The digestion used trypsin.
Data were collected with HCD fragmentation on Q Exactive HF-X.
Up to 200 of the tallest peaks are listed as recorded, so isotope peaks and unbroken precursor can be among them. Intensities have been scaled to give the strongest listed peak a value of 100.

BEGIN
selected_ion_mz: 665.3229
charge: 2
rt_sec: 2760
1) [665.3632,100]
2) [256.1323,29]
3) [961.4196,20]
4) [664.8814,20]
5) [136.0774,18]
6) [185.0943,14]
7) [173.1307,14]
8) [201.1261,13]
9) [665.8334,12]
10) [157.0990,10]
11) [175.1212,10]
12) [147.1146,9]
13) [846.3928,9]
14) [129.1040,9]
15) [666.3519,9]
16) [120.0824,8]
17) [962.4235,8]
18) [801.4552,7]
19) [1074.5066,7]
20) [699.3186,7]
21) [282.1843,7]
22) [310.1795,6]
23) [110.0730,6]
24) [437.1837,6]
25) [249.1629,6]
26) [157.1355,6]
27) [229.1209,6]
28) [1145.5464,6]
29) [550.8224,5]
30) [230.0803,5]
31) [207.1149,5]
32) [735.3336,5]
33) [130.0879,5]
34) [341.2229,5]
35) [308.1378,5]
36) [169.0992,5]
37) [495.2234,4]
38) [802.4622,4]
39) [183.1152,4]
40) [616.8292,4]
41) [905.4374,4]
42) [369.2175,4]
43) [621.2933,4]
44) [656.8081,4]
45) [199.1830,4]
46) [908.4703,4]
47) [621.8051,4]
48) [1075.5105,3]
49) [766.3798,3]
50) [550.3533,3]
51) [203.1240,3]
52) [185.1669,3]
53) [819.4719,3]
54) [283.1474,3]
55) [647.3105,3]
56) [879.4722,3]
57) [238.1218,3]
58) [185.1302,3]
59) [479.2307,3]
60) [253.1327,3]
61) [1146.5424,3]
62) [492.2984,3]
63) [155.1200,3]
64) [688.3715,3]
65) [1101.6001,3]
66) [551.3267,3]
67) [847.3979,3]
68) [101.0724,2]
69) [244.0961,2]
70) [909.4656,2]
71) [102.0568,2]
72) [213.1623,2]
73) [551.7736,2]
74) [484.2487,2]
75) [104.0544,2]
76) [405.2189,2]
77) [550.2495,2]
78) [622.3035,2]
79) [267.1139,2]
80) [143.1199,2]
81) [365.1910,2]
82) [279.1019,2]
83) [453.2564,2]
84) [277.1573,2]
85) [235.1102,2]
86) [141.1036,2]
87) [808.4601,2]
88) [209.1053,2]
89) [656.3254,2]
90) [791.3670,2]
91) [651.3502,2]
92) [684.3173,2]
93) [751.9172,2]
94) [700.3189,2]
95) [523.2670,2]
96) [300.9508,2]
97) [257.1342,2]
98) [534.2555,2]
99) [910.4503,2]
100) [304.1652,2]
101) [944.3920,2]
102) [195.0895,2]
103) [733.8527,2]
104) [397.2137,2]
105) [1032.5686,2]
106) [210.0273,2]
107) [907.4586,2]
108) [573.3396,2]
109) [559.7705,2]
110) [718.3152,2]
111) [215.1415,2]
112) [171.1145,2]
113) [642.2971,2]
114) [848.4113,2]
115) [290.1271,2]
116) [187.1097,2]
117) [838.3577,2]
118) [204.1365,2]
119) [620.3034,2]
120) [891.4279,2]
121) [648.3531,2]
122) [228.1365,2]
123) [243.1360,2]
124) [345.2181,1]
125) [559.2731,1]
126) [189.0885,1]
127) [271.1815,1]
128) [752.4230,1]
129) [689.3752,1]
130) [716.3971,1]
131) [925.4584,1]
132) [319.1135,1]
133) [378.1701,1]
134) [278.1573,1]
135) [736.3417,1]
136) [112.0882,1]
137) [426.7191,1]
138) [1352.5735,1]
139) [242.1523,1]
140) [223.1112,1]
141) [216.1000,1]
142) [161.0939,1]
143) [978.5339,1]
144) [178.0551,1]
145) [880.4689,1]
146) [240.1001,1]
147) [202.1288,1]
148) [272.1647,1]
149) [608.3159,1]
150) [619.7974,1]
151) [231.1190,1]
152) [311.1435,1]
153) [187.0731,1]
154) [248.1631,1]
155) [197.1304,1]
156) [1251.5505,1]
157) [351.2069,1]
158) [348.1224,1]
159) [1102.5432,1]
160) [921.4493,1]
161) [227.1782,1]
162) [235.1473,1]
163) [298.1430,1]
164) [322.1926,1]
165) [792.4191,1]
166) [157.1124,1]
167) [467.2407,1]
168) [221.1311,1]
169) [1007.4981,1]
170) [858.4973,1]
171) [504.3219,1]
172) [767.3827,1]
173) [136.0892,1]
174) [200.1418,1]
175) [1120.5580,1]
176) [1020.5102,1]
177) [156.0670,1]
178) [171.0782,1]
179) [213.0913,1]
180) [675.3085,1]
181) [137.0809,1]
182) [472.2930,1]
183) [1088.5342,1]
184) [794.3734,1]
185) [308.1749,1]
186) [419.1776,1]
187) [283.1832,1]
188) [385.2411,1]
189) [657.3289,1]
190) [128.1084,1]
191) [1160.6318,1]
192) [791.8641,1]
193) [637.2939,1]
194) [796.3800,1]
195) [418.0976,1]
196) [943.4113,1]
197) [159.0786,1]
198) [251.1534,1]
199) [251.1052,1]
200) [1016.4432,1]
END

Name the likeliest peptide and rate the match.
SPALN(+0.98)FGYNSMK
Probability: 99%

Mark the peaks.
104.0544 -> imm. M, 120.0824 -> imm. F, 129.1040 -> y1-H2O, 130.0879 -> y1-NH3, 136.0774 -> imm. Y, 137.0809 -> imm. Y isotope, 147.1146 -> y1, 157.0990 -> a2, 185.0943 -> b2, 228.1365 -> a3, 238.1218 -> b3-H2O, 256.1323 -> b3, 257.1342 -> b3 isotope, 278.1573 -> y2, 282.1843 -> internal PAL, 341.2229 -> a4, 351.2069 -> b4-H2O, 365.1910 -> y3, 369.2175 -> b4, 397.2137 -> internal PALN(+0.98), 479.2307 -> y4, 484.2487 -> b5, 621.8051 -> y11^2+, 622.3035 -> y11^2+ isotope, 642.2971 -> y5, 656.8081 -> precursor-NH3^2+, 699.3186 -> y6, 700.3189 -> y6 isotope, 846.3928 -> y7, 847.3979 -> y7 isotope, 943.4113 -> y8-H2O, 944.3920 -> y8-NH3, 961.4196 -> y8, 962.4235 -> y8 isotope, 1074.5066 -> y9, 1075.5105 -> y9 isotope, 1145.5464 -> y10, 1146.5424 -> y10 isotope

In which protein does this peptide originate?
Small ribosomal subunit protein uS12 (rpsL, A0AB35G0L6, Leuconostoc gelidum), residues 21 to 32.

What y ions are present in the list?
y1, y2, y3, y4, y5, y6, y7, y8, y9, y10 and y11.

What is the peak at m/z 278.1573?
The m/z 278.1573 peak is y2, meaning the last 2 residues (MK), charge 1+.

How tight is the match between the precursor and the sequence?
A theoretical m/z of 665.3108 puts the error at +18.2 ppm.